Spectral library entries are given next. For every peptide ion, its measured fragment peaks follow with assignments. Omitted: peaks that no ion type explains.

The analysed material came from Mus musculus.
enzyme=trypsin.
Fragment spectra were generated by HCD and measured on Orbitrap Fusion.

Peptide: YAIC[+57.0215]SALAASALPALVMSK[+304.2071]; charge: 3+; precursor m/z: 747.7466
136.076 70 Imm-Y
141.103 201 internal PA-CO
169.098 577 internal PA
183.150 63 internal LP-CO
207.113 79 a(2)
211.144 89 internal LP
235.108 157 b(2)
282.182 493 internal ALP
305.215 88 cleaved tag
319.108 58 internal C[+57.0215]SA
381.250 143 internal PALV
451.321 676 y(1)
538.354 994 y(2)
651.381 57 y(3)-H2O
666.293 137 b(6)
669.394 999 y(3)
768.462 470 y(4)
779.376 183 b(7)
850.413 178 b(8)
881.546 130 y(5)
921.450 189 b(9)
952.581 54 y(6)
990.472 212 b(10)-H2O
1008.486 74 b(10)
1049.634 247 y(7)
1061.508 177 b(11)-H2O
1079.519 97 b(11)
1174.599 51 b(12)-H2O
1192.604 98 b(12)
Match probability: 99%

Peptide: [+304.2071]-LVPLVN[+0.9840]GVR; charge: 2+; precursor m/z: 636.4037
158.093 93 y(1)-NH3
175.119 262 y(1)
305.215 272 cleaved tag
331.209 999 y(3)
390.304 143 a(1)
418.300 612 b(1)
429.211 86 y(4)-NH3
446.237 339 y(4)
517.369 404 b(2)
727.508 95 b(4)
755.443 173 y(7)
854.511 94 y(8)
941.598 82 b(6)
Match probability: 99%